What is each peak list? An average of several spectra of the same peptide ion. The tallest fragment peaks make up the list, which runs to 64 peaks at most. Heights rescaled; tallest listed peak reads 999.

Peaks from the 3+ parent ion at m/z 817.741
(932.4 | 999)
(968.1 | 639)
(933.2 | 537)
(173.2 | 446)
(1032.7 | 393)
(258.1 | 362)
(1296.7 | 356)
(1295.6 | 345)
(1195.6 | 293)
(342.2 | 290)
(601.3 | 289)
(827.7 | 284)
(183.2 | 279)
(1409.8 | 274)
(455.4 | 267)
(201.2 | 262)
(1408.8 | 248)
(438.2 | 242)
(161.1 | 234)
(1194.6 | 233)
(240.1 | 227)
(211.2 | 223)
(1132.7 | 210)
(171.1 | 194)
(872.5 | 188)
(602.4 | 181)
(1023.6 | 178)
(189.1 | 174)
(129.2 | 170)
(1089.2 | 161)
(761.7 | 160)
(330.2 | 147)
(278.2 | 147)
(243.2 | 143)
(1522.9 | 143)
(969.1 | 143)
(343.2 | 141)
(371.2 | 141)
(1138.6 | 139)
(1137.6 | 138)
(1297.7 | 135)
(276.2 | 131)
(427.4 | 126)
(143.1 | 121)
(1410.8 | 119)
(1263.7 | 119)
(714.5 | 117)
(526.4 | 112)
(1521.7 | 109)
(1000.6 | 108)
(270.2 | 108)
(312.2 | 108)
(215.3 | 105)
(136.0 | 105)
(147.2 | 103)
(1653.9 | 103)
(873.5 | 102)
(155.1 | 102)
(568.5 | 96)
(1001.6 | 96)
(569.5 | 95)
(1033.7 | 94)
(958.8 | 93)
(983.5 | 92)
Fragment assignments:
- 129.2: y_1-H2O
- 147.2: y_1
- 161.1: a_2
- 171.1: b_2-H2O
- 189.1: b_2
- 258.1: b_3-H2O
- 276.2: b_3
- 278.2: y_2
- 371.2: b_4-H2O
- 438.2: y_3
- 601.3: y_4
- 714.5: y_5
- 761.7: y_13^2
- 872.5: y_7
- 873.5: y_7 iso1
- 932.4: y_16^2
- 958.8: y_17-H2O^2
- 983.5: y_8-NH3
- 1000.6: y_8
- 1137.6: y_9
- 1194.6: y_10
- 1295.6: y_11
- 1296.7: b_13-H2O
- 1297.7: b_13-H2O iso1
- 1408.8: y_12
- 1521.7: y_13
Proposed peptide: TSSLEAPIMLLTGHQSAIYC[Carbamidomethyl]MK [0.99]
Elemental formula: C106H175N27O33S3
Monoisotopic mass: 2450.2008 Da
Share of listed intensity explained: 42%
Residues the ladder does not order: T1-S2, L4-A6, P7-M9, S16-A17

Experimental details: The analysed material came from Zea mays. Dissociation method: HCD. Fragment tolerance: 0.5 m/z.